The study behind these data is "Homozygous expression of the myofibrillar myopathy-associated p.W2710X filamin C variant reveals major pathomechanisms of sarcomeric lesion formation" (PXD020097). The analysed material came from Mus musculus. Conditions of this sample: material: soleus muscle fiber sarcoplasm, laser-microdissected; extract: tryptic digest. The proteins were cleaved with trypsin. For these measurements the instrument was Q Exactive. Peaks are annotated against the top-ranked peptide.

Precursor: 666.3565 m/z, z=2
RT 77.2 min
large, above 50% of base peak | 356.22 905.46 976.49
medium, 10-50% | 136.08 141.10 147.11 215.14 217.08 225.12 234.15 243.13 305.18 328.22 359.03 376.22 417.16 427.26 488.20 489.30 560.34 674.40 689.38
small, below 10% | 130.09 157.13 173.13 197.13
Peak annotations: 130.09 (y(1)-NH3), 147.11 (y(1)), 215.14 (a(2)), 217.08 (internal-SE), 225.12 (b(2)-H2O), 234.15 (y(2)), 243.13 (b(2)), 305.18 (y(3)), 328.22 (a(3)), 356.22 (b(3)), 376.22 (y(4)), 417.16 (internal-ASEE), 427.26 (b(4)), 489.30 (y(5)), 560.34 (y(6)), 689.38 (y(7)), 905.46 (y(9)), 976.49 (y(10))
Best candidate: [Formyl]-TLLASEEAIAASK [0.90]
Calculated monoisotopic mass: 1330.6980 Da | Error: +0.3 ppm | Backbone bonds with an ion: 10 of 12 | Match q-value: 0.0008 | From protein: Myomesin-1 (Myom1, Q62234) | Position in protein: 181-193 | Order not fixed by the main ion series: T1-L2, S5-E6